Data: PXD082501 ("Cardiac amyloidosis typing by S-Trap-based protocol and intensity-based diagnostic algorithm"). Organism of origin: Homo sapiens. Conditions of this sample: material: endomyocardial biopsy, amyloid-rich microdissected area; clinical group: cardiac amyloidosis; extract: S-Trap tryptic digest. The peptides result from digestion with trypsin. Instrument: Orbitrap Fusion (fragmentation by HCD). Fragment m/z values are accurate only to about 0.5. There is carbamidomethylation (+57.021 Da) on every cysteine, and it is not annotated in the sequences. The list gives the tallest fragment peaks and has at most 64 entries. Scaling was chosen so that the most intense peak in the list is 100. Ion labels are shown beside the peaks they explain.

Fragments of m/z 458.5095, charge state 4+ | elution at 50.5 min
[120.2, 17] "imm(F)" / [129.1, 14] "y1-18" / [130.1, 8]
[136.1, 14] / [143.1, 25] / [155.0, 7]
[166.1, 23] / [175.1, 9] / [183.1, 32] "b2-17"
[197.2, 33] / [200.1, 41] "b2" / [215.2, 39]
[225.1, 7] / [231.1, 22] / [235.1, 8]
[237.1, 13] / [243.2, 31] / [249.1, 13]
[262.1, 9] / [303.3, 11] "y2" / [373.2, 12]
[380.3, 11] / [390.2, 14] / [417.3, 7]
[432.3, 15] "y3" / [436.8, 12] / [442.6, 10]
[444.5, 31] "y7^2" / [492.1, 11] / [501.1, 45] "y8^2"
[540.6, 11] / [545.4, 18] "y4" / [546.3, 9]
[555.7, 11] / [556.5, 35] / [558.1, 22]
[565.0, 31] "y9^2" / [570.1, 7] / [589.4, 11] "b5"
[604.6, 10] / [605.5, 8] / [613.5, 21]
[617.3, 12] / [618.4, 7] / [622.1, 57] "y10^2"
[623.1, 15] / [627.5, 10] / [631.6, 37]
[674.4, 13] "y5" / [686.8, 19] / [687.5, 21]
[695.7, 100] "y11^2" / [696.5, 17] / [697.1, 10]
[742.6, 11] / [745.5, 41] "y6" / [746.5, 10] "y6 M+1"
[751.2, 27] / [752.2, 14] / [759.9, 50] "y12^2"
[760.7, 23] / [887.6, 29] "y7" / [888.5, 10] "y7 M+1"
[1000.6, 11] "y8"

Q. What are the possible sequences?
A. AQLEFNQIK[Methyl]AEIERK, 90%

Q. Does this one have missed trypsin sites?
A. 1 found, after R14.

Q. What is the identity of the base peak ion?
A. The signal at m/z 695.7 corresponds to y11^2, namely the last 11 residues (FNQIKAEIERK), charge 2+.